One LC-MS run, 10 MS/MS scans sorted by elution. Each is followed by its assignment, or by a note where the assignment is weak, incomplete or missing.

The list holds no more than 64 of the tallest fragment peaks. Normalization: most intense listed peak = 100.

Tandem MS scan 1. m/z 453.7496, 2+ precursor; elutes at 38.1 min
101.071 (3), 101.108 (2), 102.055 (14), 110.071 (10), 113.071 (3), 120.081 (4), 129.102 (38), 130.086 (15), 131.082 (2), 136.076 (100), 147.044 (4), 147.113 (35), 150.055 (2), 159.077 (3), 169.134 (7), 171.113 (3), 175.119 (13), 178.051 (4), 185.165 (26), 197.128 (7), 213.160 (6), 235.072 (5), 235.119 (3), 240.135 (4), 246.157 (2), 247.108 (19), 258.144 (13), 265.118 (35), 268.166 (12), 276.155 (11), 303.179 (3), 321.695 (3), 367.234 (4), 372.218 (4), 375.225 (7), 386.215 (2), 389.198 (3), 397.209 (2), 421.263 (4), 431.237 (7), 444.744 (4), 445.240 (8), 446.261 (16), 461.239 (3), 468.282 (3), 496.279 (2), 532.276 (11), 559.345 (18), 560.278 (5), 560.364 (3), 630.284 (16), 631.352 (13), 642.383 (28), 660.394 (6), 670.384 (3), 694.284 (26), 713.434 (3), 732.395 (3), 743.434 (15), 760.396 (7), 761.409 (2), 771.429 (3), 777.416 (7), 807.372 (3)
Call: FAELVAEK - 40%
Observed mass: 905.485 Da
Peak assignments: 101.108 immonium K, 102.055 immonium E, 120.081 immonium F, 129.102 y1-H2O, 130.086 y1-NH3, 147.113 y1, 258.144 y2-H2O, 276.155 y2, 444.744 precursor-H2O 2+, 445.240 precursor-NH3 2+, 446.261 y4, 461.239 b4, 559.345 y5, 631.352 b6, 670.384 y6-H2O, 732.395 a7, 760.396 b7

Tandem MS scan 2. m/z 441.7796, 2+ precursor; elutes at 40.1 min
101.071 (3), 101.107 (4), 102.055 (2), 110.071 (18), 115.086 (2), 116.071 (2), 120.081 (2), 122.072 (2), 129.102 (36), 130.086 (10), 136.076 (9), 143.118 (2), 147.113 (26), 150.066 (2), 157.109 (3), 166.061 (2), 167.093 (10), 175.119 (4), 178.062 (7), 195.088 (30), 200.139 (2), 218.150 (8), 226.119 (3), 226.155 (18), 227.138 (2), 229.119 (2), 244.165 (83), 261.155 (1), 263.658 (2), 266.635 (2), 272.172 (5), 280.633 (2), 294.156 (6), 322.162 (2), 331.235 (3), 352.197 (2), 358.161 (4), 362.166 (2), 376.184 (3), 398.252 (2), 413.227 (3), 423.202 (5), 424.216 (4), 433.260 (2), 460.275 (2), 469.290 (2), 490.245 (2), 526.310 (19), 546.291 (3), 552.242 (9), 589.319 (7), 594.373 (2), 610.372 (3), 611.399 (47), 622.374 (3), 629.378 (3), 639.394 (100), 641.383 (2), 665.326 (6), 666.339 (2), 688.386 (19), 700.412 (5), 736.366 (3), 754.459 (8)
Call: RLQAGLPK - 75%
Observed mass: 881.545 Da
Peak assignments: 101.071 immonium Q, 101.107 immonium K, 129.102 y1-H2O, 130.086 y1-NH3, 147.113 y1, 226.155 y2-H2O, 227.138 y2-NH3, 244.165 y2, 263.658 b5 2+, 398.252 b3, 469.290 b4, 526.310 b5, 611.399 a6, 639.394 b6

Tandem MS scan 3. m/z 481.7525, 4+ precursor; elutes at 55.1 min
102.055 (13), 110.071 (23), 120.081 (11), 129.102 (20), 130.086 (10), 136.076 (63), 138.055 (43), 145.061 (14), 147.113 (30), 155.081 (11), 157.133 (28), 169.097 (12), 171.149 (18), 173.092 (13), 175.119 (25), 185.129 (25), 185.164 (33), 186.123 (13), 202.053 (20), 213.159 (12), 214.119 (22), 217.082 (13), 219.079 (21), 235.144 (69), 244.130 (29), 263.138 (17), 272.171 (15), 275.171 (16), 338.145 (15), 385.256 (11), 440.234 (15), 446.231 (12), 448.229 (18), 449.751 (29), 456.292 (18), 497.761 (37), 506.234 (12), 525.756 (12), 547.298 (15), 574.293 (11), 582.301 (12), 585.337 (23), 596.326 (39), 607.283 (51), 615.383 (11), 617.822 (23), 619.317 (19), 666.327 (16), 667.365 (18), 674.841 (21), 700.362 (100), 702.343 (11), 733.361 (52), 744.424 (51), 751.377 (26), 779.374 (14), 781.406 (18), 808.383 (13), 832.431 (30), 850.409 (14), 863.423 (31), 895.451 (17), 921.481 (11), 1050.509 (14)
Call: no confident match
Observed mass: 1922.981 Da

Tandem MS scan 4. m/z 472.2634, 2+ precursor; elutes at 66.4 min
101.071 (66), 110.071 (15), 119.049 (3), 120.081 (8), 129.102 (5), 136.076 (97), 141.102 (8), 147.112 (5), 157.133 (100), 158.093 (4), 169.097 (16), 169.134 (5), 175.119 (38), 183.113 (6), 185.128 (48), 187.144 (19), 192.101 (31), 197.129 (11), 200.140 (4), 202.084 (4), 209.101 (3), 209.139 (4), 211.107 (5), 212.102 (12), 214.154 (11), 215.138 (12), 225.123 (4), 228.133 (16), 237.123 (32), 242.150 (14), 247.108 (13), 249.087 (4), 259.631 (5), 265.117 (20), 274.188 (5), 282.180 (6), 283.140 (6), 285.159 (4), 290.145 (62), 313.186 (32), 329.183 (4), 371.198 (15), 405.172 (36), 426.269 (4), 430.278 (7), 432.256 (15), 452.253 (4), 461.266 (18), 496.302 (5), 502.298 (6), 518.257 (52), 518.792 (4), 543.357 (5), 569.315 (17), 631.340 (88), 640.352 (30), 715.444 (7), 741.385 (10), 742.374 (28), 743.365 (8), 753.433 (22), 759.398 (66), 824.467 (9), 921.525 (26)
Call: ALQLIDDR - 95%
Precursor error: -1.3 ppm
Observed mass: 942.512 Da
Residues whose order the peaks leave open: A1-L2
Peak assignments: 101.071 immonium Q, 157.133 a2, 158.093 y1-NH3, 175.119 y1, 185.128 b2, 214.154 int LQ-CO, 242.150 int LQ, 259.631 y4 2+, 290.145 y2, 313.186 b3, 371.198 y6-H2O 2+, 405.172 y3, 426.269 b4, 518.257 y4, 631.340 y5, 741.385 y6-H2O, 742.374 y6-NH3, 759.398 y6
Probably mixed in: YTINPAIAHGLSR, 3+, precursor 471.59. Ions: 265.117 b2, 432.256 y4, 569.315 y5, 640.352 y6, 753.433 y7, 824.467 y8, 921.525 y9

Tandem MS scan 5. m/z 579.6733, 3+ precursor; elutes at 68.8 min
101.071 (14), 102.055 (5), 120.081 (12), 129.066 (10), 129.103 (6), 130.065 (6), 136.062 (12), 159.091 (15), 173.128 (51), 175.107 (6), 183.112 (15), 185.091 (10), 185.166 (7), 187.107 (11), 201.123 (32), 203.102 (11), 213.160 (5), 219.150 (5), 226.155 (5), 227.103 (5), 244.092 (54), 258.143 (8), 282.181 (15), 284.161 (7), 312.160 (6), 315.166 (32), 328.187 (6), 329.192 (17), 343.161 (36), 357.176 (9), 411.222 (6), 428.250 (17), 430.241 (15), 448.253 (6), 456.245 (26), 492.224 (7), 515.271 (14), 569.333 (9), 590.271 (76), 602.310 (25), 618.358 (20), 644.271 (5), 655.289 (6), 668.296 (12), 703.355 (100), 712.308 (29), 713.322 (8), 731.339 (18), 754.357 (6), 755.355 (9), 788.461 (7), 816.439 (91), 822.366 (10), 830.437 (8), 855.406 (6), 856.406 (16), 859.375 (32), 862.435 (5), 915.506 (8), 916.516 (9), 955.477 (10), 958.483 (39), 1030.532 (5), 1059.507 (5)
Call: LPKPGTVQGAGLGLTTAR - 60%
Observed mass: 1735.998 Da
Peak assignments: 101.071 immonium Q, 329.192 y3-H2O, 430.241 y4-H2O, 448.253 y4, 618.358 y6, 788.461 y8, 916.516 y10

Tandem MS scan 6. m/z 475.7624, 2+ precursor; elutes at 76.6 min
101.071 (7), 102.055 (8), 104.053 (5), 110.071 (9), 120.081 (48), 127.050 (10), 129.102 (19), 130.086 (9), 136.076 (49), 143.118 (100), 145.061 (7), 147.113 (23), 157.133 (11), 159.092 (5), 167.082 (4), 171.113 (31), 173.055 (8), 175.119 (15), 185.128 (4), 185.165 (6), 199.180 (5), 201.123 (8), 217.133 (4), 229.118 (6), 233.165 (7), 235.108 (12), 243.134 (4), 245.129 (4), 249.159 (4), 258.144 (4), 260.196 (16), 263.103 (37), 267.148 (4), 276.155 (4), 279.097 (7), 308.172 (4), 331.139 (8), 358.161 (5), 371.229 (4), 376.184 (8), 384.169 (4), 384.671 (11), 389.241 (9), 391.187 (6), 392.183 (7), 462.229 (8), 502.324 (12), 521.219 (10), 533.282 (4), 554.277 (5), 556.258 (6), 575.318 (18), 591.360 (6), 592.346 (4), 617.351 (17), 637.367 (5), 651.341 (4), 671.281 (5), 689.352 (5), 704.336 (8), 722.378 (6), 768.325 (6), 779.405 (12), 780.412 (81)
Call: AVYDLELK - 95%
Precursor error: -1.9 ppm
Observed mass: 949.510 Da
Residues whose order the peaks leave open: A1-V2
Peak assignments: 102.055 immonium E, 129.102 y1-H2O, 130.086 y1-NH3, 136.076 immonium Y, 143.118 a2, 147.113 y1, 171.113 b2, 201.123 int DL-CO, 229.118 int DL, 243.134 int LE, 260.196 y2, 279.097 int YD, 358.161 int DLE, 371.229 y3-H2O, 389.241 y3, 392.183 int YDL, 502.324 y4, 617.351 y5, 780.412 y6

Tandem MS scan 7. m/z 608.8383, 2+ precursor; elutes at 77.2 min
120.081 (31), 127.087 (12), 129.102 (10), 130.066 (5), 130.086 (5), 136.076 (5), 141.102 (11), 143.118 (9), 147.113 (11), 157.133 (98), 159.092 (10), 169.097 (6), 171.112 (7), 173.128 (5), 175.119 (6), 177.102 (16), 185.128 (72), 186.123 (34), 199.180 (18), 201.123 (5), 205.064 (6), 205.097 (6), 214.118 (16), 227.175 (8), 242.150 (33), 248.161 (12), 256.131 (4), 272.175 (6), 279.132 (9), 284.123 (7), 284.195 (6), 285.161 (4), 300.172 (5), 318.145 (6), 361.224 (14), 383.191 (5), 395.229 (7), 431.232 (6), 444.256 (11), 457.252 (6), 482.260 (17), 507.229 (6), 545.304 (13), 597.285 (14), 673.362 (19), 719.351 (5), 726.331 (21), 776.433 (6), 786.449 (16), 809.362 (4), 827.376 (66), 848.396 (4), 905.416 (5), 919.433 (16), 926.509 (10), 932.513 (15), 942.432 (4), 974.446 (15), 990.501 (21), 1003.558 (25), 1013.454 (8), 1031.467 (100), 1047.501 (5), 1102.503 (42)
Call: LLGM(ox)IQTPATR - 90%
Precursor error: -2.1 ppm
Observed mass: 1215.662 Da
Residues whose order the peaks leave open: P8-T10
Peak assignments: 175.119 y1, 199.180 a2, 227.175 b2, 284.195 b3, 431.232 b4, 444.256 y4, 545.304 y5, 673.362 y6, 786.449 y7, 926.509 y9-CH4SO, 990.501 y9
Probably mixed in: LAGFTEDSFTK, 2+, precursor 608.30. Ions: 147.113 y1, 185.128 b2, 242.150 b3, 248.161 y2, 395.229 y3, 482.260 y4, 597.285 y5, 726.331 y6, 827.376 y7, 974.446 y8, 1031.467 y9, 1102.503 y10

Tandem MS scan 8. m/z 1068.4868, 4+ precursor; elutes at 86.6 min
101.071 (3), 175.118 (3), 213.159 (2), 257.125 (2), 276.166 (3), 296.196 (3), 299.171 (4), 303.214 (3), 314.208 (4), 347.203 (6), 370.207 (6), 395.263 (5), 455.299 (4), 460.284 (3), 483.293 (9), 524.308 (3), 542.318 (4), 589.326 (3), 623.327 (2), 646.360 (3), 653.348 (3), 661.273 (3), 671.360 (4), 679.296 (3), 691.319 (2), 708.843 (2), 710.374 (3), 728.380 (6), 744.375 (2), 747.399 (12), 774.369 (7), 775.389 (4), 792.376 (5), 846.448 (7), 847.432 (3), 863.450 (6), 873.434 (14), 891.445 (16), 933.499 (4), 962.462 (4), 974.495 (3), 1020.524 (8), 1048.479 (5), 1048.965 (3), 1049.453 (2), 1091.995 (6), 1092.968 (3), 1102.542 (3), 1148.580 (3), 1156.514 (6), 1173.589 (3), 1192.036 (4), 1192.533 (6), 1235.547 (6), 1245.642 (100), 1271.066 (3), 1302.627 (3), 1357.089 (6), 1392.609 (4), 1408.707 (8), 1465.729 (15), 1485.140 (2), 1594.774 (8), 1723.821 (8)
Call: no confident match
Observed mass: 4269.918 Da
A peptide near this m/z would explain some peaks: LVTVEEGYPQSSVGTEIATR, 2+, precursor 1068.55. Ions: 175.118 y1, 213.159 b2, 276.166 y2, 314.208 b3, 347.203 y3, 460.284 y4, 542.318 b5, 589.326 y5, 671.360 b6, 728.380 b7, 747.399 y7, 891.445 b8, 933.499 y9, 1245.642 y12, 1408.707 y13, 1465.729 y14, 1594.774 y15, 1723.821 y16

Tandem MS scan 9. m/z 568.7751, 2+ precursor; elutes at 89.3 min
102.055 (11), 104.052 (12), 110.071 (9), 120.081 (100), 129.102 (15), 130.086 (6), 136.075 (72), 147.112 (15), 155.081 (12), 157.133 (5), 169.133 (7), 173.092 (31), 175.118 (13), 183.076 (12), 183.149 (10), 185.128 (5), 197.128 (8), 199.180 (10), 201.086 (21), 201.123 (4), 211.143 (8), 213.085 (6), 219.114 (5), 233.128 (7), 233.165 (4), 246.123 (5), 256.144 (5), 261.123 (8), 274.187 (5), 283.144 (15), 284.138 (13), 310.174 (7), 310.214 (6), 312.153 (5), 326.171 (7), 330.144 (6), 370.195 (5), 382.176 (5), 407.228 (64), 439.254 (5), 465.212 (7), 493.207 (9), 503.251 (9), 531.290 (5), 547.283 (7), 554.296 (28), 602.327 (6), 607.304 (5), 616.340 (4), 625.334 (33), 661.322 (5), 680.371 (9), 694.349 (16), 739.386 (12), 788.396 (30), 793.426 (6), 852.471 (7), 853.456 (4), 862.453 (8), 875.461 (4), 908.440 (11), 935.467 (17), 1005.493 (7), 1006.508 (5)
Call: MPDVFSVADR - 90%
Precursor error: +2.2 ppm
Observed mass: 1135.536 Da
Residues whose order the peaks leave open: S6-D9
Peak assignments: 104.052 immonium M, 120.081 immonium F, 175.118 y1, 312.153 int PDV, 503.251 y9 2+, 547.283 y5, 694.349 y6, 793.426 y7, 908.440 y8, 1005.493 y9
Probably mixed in: EAFYAFPYK, 2+, precursor 568.28. Ions: 147.112 y1, 201.086 b2, 310.174 y2, 407.228 y3, 554.296 y4, 625.334 y5, 788.396 y6, 935.467 y7

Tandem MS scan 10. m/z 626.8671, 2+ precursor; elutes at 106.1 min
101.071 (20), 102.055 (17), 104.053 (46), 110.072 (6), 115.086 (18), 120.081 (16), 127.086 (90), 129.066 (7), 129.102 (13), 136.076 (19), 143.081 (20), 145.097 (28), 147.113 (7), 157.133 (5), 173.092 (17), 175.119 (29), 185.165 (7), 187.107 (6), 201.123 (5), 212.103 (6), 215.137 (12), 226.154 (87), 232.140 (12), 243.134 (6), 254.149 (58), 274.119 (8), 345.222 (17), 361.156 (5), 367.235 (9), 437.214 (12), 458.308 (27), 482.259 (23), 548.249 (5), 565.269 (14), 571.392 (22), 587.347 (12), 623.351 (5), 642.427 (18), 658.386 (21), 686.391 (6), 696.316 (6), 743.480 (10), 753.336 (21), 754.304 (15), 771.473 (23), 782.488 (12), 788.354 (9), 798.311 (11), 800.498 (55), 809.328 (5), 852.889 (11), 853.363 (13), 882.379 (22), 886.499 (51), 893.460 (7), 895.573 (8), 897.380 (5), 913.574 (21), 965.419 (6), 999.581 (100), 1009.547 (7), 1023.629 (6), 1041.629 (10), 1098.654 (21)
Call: LVPGDLADALLR - 80%
Observed mass: 1251.720 Da
Peak assignments: 175.119 y1, 185.165 a2, 367.235 b4, 482.259 b5, 587.347 y5, 658.386 y6, 771.473 y7, 886.499 y8
Probably mixed in: AAMSYANQQLGTAILLGR, 3+, precursor 626.67. Ions: 143.081 b2, 232.140 y2, 345.222 y3, 361.156 b4, 458.308 y4, 571.392 y5, 642.427 y6, 743.480 y7, 800.498 y8, 965.419 b9

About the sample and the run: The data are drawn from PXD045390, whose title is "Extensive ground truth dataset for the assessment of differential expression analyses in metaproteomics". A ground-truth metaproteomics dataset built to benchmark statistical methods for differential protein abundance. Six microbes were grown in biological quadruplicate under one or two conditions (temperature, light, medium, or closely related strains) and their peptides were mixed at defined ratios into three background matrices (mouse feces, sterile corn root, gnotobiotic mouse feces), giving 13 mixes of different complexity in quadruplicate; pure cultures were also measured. enzyme=trypsin. MS instrument: Orbitrap Exploris 480 | fragmentation: HCD.